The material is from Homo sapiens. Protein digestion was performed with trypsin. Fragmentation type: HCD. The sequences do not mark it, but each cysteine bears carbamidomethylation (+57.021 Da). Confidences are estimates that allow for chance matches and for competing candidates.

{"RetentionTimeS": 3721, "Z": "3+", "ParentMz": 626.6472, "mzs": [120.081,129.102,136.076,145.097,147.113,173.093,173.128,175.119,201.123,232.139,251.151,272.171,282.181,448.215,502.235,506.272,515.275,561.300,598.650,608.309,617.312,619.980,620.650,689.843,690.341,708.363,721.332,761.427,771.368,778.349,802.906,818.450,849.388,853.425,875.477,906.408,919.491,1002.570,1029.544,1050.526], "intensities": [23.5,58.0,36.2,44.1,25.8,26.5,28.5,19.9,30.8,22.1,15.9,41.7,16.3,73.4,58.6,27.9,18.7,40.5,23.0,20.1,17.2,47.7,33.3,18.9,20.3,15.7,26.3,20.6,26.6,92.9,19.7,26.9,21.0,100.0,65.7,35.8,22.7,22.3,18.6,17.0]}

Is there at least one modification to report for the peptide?
No, there is none to report.

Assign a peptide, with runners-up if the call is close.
{"TATLRAFGGPGAGCISEGR": "99%"}

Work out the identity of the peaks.
120.081 imm(F) | 145.097 a2 | 173.093 b2 | 173.128 internal IS-28 | 175.119 y1 | 201.123 internal IS | 232.139 y2 | 272.171 b5^2 | 448.215 y4 | 502.235 y10^2 | 506.272 b11-18^2 | 515.275 b11^2 | 561.300 y5 | 620.650 prec-18^3 | 721.332 y6 | 761.427 b7 | 778.349 y7 | 802.906 y16^2 | 818.450 b8 | 849.388 y8 | 853.425 y17^2 | 875.477 b9 | 906.408 y9 | 1029.544 b11

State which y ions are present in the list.
y1, y2, y4, y5, y6, y7, y8, y9, y10, y16 and y17.

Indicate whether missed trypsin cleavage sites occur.
1 skipped, after R5.

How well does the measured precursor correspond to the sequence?
Using the theoretical m/z of 626.6477, one obtains an error of -0.9 ppm.